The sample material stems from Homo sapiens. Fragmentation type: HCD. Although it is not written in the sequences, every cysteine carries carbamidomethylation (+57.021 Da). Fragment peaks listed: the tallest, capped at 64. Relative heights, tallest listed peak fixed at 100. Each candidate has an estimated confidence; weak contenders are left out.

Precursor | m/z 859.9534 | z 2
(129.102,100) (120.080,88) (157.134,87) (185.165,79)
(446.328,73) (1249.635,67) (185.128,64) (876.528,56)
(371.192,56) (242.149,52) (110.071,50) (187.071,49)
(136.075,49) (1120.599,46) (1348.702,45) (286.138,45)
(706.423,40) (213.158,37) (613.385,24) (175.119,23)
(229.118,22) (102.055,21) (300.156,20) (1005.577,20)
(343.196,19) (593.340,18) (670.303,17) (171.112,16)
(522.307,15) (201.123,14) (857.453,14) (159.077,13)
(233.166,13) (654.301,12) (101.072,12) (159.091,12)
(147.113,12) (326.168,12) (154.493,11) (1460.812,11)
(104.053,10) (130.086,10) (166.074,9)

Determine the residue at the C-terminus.
Arginine [R].

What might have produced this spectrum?
1. ALGEVEDEGLLASLFR, probability 99%

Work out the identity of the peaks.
{"175.119": "y1", "522.307": "y4", "593.340": "y5", "706.423": "y6", "876.528": "y8", "1005.577": "y9", "1120.599": "y10", "1249.635": "y11", "1348.702": "y12", "185.128": "b2", "242.149": "b3", "371.192": "b4", "157.134": "a2", "343.196": "a4", "159.077": "internal AS", "171.112": "internal LG", "187.071": "internal GE", "201.123": "internal SL", "229.118": "internal EV", "286.138": "internal GEV", "300.156": "internal LGE", "102.055": "imm E", "120.080": "imm F"}